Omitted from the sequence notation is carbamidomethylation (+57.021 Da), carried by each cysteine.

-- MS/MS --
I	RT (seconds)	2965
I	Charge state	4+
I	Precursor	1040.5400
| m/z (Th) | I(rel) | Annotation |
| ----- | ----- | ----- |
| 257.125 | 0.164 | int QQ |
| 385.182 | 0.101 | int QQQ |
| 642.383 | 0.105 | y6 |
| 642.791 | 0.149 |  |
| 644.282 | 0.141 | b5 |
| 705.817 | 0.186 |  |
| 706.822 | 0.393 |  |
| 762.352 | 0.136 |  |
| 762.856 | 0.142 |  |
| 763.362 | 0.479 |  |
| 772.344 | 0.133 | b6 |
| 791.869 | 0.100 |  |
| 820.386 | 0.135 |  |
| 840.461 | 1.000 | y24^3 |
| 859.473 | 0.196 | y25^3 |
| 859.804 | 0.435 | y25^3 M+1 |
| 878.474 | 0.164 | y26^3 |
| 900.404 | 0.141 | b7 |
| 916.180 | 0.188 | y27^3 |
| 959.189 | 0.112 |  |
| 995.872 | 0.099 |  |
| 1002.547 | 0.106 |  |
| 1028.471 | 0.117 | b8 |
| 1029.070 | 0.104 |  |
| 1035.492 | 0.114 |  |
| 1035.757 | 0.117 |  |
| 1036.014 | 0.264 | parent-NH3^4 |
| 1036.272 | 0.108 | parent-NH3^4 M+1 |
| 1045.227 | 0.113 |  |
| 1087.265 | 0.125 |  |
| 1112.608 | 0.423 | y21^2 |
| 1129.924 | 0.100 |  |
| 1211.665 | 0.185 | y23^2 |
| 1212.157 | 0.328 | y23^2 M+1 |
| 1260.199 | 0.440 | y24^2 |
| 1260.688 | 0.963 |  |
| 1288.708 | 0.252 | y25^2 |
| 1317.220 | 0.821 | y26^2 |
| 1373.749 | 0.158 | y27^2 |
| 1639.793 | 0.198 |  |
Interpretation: MQQQQQQQQQQLGGPPTPAINTPVHFQSPPPVPGEVLK at M+1 [90%]
Modified residues: none | Theoretical neutral mass: 4157.1116 Da | Share of listed intensity explained: 60% | Protein's organism: Homo sapiens | Precursor neutral mass: 4158.131 Da (M+1 peak)

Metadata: In terms of species, the sample is from Homo sapiens. The spectra were recorded with HCD fragmentation.